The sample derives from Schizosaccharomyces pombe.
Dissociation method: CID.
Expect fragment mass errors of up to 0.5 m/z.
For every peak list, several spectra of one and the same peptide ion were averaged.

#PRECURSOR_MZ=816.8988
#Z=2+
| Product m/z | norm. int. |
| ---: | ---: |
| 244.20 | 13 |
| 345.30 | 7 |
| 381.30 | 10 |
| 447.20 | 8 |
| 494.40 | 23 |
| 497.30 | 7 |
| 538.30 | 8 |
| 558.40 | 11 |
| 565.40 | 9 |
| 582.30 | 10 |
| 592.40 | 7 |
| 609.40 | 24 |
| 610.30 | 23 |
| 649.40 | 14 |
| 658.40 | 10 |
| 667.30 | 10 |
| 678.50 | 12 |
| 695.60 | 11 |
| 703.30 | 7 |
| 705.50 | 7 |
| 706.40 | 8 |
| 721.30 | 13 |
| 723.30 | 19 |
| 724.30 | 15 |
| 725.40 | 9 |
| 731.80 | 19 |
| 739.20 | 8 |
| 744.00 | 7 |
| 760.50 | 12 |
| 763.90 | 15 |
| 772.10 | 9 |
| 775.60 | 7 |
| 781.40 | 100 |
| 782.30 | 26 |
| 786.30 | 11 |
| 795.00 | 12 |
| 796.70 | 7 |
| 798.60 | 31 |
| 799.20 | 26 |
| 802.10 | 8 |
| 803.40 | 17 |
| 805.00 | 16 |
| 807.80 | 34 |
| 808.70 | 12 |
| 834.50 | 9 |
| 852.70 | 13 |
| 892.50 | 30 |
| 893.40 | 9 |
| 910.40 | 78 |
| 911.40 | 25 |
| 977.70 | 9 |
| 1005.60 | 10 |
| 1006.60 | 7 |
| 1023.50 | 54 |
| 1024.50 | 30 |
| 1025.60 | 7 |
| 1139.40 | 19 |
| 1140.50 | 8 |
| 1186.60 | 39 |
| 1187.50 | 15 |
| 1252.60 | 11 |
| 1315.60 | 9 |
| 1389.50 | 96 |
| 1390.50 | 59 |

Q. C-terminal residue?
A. Lysine, written K.

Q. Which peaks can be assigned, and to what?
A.
y2 244.20
y3 381.30
y4 494.40
y5 609.40
y7 781.40
y8 910.40
y9 1023.50
y10 1186.60
y11 1315.60
y11(2+) 658.40
y12(2+) 731.80
y13(2+) 760.50
b4 447.20
b6 723.30
b10 1139.40
b11 1252.60
b12 1389.50
b13(2+) 744.00
y9-18 1005.60
b6-18 705.50
b7-18 834.50
a5 582.30
parent-18(2+) 807.80
y7 isotope 782.30
y8 isotope 911.40
b10 isotope 1140.50
y10 isotope 1187.50
b12 isotope 1390.50

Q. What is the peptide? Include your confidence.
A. LGFEYIEGDDLHPK, near certain